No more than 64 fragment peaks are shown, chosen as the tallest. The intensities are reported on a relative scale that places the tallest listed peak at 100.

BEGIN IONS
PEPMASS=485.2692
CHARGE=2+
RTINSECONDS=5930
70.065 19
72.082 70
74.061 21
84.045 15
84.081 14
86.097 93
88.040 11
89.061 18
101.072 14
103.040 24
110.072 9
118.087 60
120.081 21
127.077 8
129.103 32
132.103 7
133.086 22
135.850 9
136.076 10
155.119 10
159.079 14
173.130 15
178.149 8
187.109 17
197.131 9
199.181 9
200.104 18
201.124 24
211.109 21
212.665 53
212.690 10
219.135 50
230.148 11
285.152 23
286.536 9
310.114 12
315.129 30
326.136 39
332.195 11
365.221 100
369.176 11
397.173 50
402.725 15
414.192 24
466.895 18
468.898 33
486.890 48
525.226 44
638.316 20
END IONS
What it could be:
1. (-17.03)-QVDAQLLTV (prob. 0.99)
Modifications: cyclisation to pyroglutamate on the N-terminus
Mass error: +6.2 ppm
Explained intensity: 43%
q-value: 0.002
Source protein: E3 ubiquitin-protein ligase BRE1B (RNF40, O75150)
Observed mass: 968.524 Da
Annotation:
118.087  y1
219.135  y2
211.109  b2
326.136  b3
397.173  b4
638.316  b6
201.124  y2-H2O
84.045  a1
369.176  a4
315.129  internal-DAQ
72.082  imm. V
74.061  imm. T
86.097  imm. L/I
88.040  imm. D
101.072  imm. Q

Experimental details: Sample: Homo sapiens. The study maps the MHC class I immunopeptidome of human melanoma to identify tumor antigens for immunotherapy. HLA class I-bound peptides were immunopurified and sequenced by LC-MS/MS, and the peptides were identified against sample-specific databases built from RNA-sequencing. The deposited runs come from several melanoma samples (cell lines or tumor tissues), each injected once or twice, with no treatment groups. Experimental condition: extract: MHC class I immunoprecipitated peptides. Protease treatment was omitted before the peptides were measured. Instrument: orbitrap.